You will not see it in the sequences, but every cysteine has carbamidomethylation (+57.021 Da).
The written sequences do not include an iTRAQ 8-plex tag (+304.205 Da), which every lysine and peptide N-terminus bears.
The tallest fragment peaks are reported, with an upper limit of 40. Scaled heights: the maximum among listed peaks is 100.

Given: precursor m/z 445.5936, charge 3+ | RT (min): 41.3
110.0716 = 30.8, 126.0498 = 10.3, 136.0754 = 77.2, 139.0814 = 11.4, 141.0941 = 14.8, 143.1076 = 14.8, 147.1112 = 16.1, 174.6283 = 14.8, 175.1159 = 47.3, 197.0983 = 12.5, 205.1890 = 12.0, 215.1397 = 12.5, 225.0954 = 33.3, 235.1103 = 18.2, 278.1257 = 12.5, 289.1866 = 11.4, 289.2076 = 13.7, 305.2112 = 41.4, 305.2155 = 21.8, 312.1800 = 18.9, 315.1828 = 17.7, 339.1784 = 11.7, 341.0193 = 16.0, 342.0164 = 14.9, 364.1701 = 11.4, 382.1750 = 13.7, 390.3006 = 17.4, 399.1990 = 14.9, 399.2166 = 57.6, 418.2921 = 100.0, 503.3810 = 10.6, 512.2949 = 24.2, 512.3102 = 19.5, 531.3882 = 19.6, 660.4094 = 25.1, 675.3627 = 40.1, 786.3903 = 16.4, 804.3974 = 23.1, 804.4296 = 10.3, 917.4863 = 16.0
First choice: ILEYISHR
Confidence: near certain
PTMs: only the fixed ones | Elemental formula: C54[13C]7H99N16[15N]O16 | Theoretical neutral mass: 1333.7661 Da | Share of listed intensity explained: 56% | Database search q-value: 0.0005 | Taxon: Felis catus | Precursor neutral mass: 1333.759 Da | Residues whose order the peaks leave open: none
Annotated peaks: 110.0716 imm(H), 136.0754 imm(Y), 175.1159 y1, 305.2155 cleaved tag, 312.1800 y2, 390.3006 a1, 399.2166 y3, 418.2921 b1, 503.3810 a2, 512.2949 y4, 531.3882 b2, 675.3627 y5, 786.3903 y6-H2O, 804.3974 y6, 917.4863 y7

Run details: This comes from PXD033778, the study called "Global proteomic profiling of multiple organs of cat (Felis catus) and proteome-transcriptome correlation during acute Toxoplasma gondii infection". Sample: Felis catus. Experimental condition: time: 7 days post-infection. Protease for the digest: trypsin. MS/MS acquired on TripleTOF 5600.